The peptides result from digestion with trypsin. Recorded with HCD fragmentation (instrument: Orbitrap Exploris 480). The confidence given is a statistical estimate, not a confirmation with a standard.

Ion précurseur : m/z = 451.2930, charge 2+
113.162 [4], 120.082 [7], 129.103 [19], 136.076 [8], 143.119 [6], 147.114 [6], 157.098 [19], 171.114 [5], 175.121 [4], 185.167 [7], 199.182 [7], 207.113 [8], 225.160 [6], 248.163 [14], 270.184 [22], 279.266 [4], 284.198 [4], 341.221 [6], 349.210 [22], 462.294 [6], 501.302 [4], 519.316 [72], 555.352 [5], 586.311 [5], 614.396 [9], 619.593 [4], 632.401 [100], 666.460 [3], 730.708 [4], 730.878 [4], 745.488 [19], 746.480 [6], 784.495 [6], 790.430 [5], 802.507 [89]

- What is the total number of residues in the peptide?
  9 amino acid residues.

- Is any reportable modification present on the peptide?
  No.

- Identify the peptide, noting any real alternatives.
  VGILGLTTK [99%]

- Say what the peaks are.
  129.103 -> a2, 143.119 -> int(GI-CO), 147.114 -> y1, 157.098 -> b2, 171.114 -> int(GI), 248.163 -> y2, 270.184 -> b3, 284.198 -> int(GIL), 341.221 -> int(GILG), 349.210 -> y3, 462.294 -> y4, 501.302 -> y5-H2O, 519.316 -> y5, 614.396 -> y6-H2O, 632.401 -> y6, 745.488 -> y7, 784.495 -> y8-H2O, 802.507 -> y8